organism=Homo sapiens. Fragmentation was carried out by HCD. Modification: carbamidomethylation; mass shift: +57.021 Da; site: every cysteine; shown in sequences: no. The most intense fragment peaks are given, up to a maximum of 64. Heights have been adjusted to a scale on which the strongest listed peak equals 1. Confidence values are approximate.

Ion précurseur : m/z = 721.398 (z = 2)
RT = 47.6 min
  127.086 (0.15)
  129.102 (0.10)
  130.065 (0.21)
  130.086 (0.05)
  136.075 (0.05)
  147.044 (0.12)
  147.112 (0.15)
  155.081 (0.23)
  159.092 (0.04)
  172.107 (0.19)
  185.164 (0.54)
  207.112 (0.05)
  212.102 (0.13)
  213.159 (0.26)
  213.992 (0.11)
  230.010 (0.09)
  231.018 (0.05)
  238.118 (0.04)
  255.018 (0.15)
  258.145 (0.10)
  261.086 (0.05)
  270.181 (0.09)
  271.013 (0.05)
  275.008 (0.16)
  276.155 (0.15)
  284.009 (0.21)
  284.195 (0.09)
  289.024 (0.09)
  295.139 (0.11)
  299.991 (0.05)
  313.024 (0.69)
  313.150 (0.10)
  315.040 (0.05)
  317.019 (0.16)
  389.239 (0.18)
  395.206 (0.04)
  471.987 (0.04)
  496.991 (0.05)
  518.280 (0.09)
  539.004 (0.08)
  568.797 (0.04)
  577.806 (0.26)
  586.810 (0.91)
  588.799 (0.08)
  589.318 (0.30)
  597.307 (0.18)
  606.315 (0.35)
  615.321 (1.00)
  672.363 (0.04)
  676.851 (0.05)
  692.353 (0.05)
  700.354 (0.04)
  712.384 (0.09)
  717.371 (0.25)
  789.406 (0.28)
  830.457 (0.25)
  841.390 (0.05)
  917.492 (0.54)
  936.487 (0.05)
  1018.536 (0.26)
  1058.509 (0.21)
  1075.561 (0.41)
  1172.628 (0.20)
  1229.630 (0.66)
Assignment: VLGPGTSLQAELEK (almost certain, 99%)
Share of listed intensity explained: 64%
Cleavages seen: 12 of 13
Source protein: Polyunsaturated fatty acid lipoxygenase ALOX15B (ALOX15B, O15296)
Position in protein: 271-284
Observed mass: 1440.781 Da
Peak assignments:
127.086 internal GP-CO
129.102 y1-H2O
130.086 y1-NH3
147.112 y1
155.081 internal GP
185.164 a2
212.102 internal GPG
213.159 b2
258.145 y2-H2O
270.181 b3
276.155 y2
313.150 internal GPGT
389.239 y3
518.280 y4
577.806 y11-H2O^2
586.810 y11^2
589.318 y5
606.315 y12-H2O^2
615.321 y12^2
700.354 y6-NH3
712.384 prec-H2O^2
717.371 y6
830.457 y7
917.492 y8
1018.536 y9
1075.561 y10
1229.630 y12